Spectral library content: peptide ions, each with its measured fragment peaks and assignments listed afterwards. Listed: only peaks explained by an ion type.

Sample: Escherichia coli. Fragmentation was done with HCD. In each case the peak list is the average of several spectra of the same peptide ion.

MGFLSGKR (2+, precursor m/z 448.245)
104.053	85	immonium M
112.087	5	immonium R-NH3
120.081	100	immonium F
158.093	6	y1-NH3
161.075	13	a2
173.129	7	int. LS-CO
175.119	44	y1
177.102	10	int. GF-CO
186.124	8	int. GK
189.070	34	b2
201.124	8	int. LS
205.098	6	int. GF
280.680	7	y5^2
336.138	27	b3
354.214	14	y6^2
360.236	13	y3
382.724	20	y7^2
430.241	7	y4-NH3
560.352	57	y5
707.422	22	y6
764.443	69	y7
Confidence: 0.99